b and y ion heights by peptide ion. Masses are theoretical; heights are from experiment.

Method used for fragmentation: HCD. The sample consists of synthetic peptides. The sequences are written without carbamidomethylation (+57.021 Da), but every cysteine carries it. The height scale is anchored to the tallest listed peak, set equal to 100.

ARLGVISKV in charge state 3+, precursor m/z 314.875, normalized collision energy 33
{118.086, 1} y1
{223.652, 3} y4++
{228.146, 31} b2
{246.181, 30} y2
{333.213, 46} y3
{341.230, 8} b3
{398.251, 100} b4
{446.297, 12} y4
{497.319, 35} b5

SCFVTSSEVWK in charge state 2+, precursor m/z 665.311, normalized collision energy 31
{147.113, 20} y1
{248.070, 100} b2
{333.192, 46} y2
{395.138, 35} b3
{432.261, 17} y3
{494.207, 2} b4
{561.303, 5} y4
{648.335, 11} y5
{735.367, 24} y6
{836.415, 79} y7
{935.483, 57} y8
{1082.552, 46} y9

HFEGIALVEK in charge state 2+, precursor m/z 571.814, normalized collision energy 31
{147.113, 51} y1
{276.155, 52} y2
{285.135, 100} b2
{328.164, 6} b6++
{375.224, 28} y3
{384.706, 8} b7++
{414.177, 14} b3
{488.308, 14} y4
{559.345, 16} y5
{584.283, 24} b5
{655.320, 48} b6
{729.451, 22} y7
{768.404, 65} b7
{858.493, 54} y8
{867.472, 25} b8
{996.515, 13} b9
{1005.562, 50} y9

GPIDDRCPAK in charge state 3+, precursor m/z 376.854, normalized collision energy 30
{147.113, 16} y1
{155.081, 25} b2
{218.150, 2} y2
{268.166, 2} b3
{315.203, 4} y3
{316.171, 9} y5++
{373.684, 50} y6++
{383.193, 1} b4
{407.679, 1} b7++
{431.198, 53} y7++
{475.233, 2} y4
{487.740, 100} y8++
{536.266, 6} y9++
{631.334, 2} y5
{746.361, 3} y6
{861.388, 8} y7

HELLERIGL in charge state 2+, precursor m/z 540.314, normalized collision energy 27
{132.102, 1} y1
{189.123, 1} y2
{267.109, 65} b2
{380.193, 13} b3
{389.714, 5} b6++
{446.256, 7} b7++
{458.309, 5} y4
{474.767, 7} b8++
{493.277, 6} b4
{587.351, 12} y5
{622.320, 3} b5
{700.435, 30} y6
{778.421, 2} b6
{813.519, 100} y7
{942.562, 59} y8

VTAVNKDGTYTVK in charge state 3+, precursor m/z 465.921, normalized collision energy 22
{147.113, 1} y1
{201.123, 16} b2
{246.181, 1} y2
{255.650, 1} y4++
{272.160, 1} b3
{347.229, 1} y3
{364.701, 1} b7++
{371.229, 1} b4
{393.211, 1} b8++
{443.735, 1} b9++
{456.245, 1} y8++
{510.292, 1} y4
{513.267, 7} y9++
{562.801, 12} y10++
{575.791, 1} b11++
{598.320, 100} y11++
{611.340, 1} y5
{648.843, 67} y12++
{668.361, 2} y6
{783.388, 3} y7
{785.415, 1} b8
{911.483, 1} y8
{1025.526, 1} y9
{1049.526, 1} b10
{1124.595, 1} y10
{1150.574, 1} b11

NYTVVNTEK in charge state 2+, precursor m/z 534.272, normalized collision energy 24
{276.155, 1} y2
{278.114, 32} b2
{377.203, 1} y3
{379.161, 7} b3
{395.719, 1} y7++
{477.251, 4} y8++
{491.246, 8} y4
{590.314, 24} y5
{689.383, 30} y6
{790.430, 100} y7
{953.494, 3} y8

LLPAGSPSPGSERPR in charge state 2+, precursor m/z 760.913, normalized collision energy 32
{175.119, 3} y1
{227.175, 4} b2
{272.172, 5} y2
{324.228, 1} b3
{428.273, 5} y3
{491.757, 7} y9++
{535.273, 2} y10++
{539.319, 2} b6
{563.784, 3} y11++
{599.302, 1} y12++
{647.829, 100} y13++
{704.371, 8} y14++
{798.422, 4} y7
{885.454, 1} y8
{982.506, 9} y9
{1069.538, 2} y10
{1126.560, 3} y11
{1197.597, 2} y12
{1249.654, 2} b13
{1294.650, 6} y13

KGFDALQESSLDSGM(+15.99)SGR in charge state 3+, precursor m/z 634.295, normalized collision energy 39
{175.119, 64} y1
{186.124, 8} b2
{232.140, 18} y2
{233.608, 4} y4++
{305.634, 3} y6++
{319.172, 32} y3
{333.192, 13} b3
{380.703, 5} b7++
{445.224, 4} b8++
{448.219, 29} b4
{466.208, 10} y4
{519.256, 76} b5
{523.229, 32} y5
{610.261, 60} y6
{632.340, 100} b6
{725.288, 79} y7
{760.399, 42} b7
{838.372, 16} y8
{889.441, 18} b8
{925.404, 13} y9
{976.473, 7} b9
{1012.436, 7} y10
{1063.505, 7} b10

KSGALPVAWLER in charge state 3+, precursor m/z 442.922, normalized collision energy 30
{175.119, 22} y1
{216.134, 1} b2
{277.668, 12} b6++
{302.166, 1} y4++
{304.162, 13} y2
{327.203, 1} b7++
{344.193, 6} b4
{417.246, 43} y3
{435.745, 3} y7++
{457.277, 100} b5
{512.303, 1} b10++
{554.330, 11} b6
{603.325, 55} y4
{653.398, 23} b7
{674.362, 73} y5
{724.435, 13} b8
{773.430, 9} y6
{870.483, 3} y7

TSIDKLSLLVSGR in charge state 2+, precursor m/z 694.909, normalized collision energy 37
{175.119, 11} y1
{189.087, 27} b2
{232.140, 5} y2
{319.172, 14} y3
{417.198, 9} b4
{418.241, 15} y4
{486.814, 8} y9++
{531.325, 23} y5
{544.327, 4} y10++
{545.293, 2} b5
{600.869, 1} y11++
{644.409, 22} y6
{658.377, 10} b6
{731.441, 100} y7
{745.409, 2} b7
{844.525, 82} y8
{972.620, 29} y9
{1087.647, 41} y10
{1200.731, 6} y11